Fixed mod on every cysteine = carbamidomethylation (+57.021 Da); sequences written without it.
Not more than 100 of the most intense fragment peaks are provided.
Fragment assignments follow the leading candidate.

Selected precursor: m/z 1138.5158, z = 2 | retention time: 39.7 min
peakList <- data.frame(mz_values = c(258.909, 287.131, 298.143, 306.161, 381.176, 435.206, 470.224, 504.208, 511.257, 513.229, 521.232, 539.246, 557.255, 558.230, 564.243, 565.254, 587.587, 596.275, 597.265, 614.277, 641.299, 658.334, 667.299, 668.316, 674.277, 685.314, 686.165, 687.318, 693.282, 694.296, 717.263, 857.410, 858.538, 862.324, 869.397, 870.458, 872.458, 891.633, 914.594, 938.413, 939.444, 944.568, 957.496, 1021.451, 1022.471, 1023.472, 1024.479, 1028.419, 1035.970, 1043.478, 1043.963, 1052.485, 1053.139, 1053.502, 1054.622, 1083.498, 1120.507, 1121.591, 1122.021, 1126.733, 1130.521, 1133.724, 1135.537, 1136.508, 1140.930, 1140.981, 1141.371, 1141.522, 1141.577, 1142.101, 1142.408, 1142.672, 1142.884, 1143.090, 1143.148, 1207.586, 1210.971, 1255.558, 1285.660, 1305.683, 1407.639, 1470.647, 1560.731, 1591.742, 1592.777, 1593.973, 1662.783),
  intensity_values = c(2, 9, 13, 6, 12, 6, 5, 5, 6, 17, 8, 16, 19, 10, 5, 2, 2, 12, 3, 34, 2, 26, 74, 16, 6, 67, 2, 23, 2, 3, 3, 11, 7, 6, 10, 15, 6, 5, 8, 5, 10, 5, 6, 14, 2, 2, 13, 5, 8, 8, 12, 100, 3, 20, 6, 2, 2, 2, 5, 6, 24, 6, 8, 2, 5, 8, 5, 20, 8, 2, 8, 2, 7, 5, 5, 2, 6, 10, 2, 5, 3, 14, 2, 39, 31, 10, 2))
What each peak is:
1052.485 → y20++
667.299 → b8-H2O+
685.314 → b8+
1591.742 → y14+
614.277 → b7+
557.255 → b6+
513.229 → internal PEASGA
539.246 → b6-H2O+
1470.647 → b16+
1021.451 → y8+
596.275 → b7-H2O+
1043.963 → y20-NH3++
381.176 → b4-H2O+
869.397 → b10+
939.444 → y18++
1255.558 → b14+
1043.478 → y20-H2O++
306.161 → y2+
435.206 → y3+
470.224 → b5+
938.413 → b11-H2O+
564.243 → y4+
1407.639 → y12+
1662.783 → y15+
693.282 → y5+
Likeliest peptide: TAPEASGAPSSDAISQLEEEMR, near certain
Explained intensity: 52%
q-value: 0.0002
Protein: Coronin 1A (CORO1A, A0AC11DQY5)
Stretches of unproven order: T1-A2, P3-E4, P9-S10, S11-I14, S15-Q16, M21-R22

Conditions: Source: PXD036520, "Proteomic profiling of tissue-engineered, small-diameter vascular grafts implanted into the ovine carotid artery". The sample was sourced from Ovis aries. Digested with trypsin. The instrument was timsTOF Pro.